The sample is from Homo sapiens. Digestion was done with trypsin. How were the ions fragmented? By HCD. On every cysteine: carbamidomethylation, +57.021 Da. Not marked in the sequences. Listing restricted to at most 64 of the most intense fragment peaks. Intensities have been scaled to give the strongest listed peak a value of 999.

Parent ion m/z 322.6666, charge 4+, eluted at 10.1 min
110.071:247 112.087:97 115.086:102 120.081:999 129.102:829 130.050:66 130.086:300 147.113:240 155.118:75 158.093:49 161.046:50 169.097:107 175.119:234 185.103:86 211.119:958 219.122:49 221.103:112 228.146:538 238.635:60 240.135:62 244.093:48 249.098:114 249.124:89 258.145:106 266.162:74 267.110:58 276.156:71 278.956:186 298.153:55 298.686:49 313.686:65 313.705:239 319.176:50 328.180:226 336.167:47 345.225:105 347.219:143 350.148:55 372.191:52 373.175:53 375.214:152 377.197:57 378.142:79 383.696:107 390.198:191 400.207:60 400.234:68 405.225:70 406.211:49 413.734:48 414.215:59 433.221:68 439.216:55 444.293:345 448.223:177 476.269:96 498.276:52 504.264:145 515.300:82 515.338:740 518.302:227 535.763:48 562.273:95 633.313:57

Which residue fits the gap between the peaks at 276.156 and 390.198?
Delta = 114.042; match: asparagine (N) (residue mass 114.043).

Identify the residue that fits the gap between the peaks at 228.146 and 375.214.
gap=147.068; residue=phenylalanine (F); residue mass=147.068

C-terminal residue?
It is lysine (K).

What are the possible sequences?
{"ARFEEHKNEK": 0.99}

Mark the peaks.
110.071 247 imm. H
112.087 97 imm. R-NH3
115.086 102 ?
120.081 999 imm. F
129.102 829 y1-H2O
130.050 66 ?
130.086 300 y1-NH3
147.113 240 y1
155.118 75 ?
158.093 49 ?
161.046 50 ?
169.097 107 ?
175.119 234 ?
185.103 86 ?
211.119 958 b2-NH3
219.122 49 y5+++
221.103 112 ?
228.146 538 b2
238.635 60 ?
240.135 62 ?
244.093 48 int. NE
249.098 114 int. EH-H2O
249.124 89 ?
258.145 106 y2-H2O
266.162 74 int. HK
267.110 58 int. EH
276.156 71 y2
278.956 186 ?
298.153 55 ?
298.686 49 ?
313.686 65 ?
313.705 239 ?
319.176 50 y5-H2O++
328.180 226 y5++
336.167 47 ?
345.225 105 ?
347.219 143 a3
350.148 55 ?
372.191 52 y3-H2O
373.175 53 y3-NH3
375.214 152 b3
377.197 57 ?
378.142 79 ?
383.696 107 y6-H2O++
390.198 191 y3
400.207 60 ?
400.234 68 ?
405.225 70 ?
406.211 49 y9+++
413.734 48 ?
414.215 59 ?
433.221 68 int. RFE
439.216 55 ?
444.293 345 ?
448.223 177 y7-H2O++
476.269 96 ?
498.276 52 ?
504.264 145 ?
515.300 82 ?
515.338 740 ?
518.302 227 ?
535.763 48 ?
562.273 95 b9-H2O++
633.313 57 ?

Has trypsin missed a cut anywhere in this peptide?
The number of missed sites is 2: after R2 and K7.

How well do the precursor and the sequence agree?
Referenced to the computed m/z of 322.6665, the error is +0.4 ppm.

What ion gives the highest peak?
For m/z 120.081, the assignment is imm. F: the immonium ion of phenylalanine.